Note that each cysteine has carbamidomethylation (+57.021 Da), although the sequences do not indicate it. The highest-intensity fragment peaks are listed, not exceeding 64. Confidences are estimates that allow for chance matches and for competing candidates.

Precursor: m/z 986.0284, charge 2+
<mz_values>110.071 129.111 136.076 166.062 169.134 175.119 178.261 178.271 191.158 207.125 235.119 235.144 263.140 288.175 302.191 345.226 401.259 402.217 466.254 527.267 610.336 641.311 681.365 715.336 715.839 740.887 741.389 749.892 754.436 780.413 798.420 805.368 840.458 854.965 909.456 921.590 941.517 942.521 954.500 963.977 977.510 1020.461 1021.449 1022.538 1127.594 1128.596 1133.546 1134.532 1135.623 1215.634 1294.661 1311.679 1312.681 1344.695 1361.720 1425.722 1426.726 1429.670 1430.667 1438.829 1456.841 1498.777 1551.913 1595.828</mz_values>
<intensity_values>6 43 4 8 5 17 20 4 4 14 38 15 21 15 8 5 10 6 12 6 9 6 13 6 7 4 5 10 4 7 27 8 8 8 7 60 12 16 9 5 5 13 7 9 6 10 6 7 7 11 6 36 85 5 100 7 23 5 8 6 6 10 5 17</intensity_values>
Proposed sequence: VYLPHPEILESVQPGHR - 99%
Monoisotopic mass: 1970.0374 Da
Share of listed intensity explained: 36%
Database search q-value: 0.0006
From protein: Pyruvate kinase (pykA, Q2K4D8)
Stretches of unproven order: V1-Y2, P6-E7, S11-Q13, P14-H16
Interpreted peaks:
110.07	immonium H
136.08	immonium Y
175.12	y1
235.14	a2
263.14	b2
466.25	y4
610.34	b5
681.37	y12^2
740.89	y13-H2O^2
741.39	y13-H2O^2 M+1
749.89	y13^2
780.41	y7
798.42	y14^2
854.97	y15^2
909.46	y8
977.51	prec-NH3^2
1022.54	y9
1135.62	y10
1344.70	y12-NH3
1361.72	y12
1498.78	y13
1595.83	y14

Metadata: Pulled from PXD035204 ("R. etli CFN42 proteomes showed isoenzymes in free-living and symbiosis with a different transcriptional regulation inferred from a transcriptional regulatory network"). Sampled organism(s): Rhizobium etli CFN 42. Conditions of this sample: strain: CFN42; material: free-living cells; setting: free-living culture; time: 6 h growth; medium: minimal medium with ammonium chloride and succinate. Digested with trypsin. The instrument was LTQ, and the fragmentation method was HCD.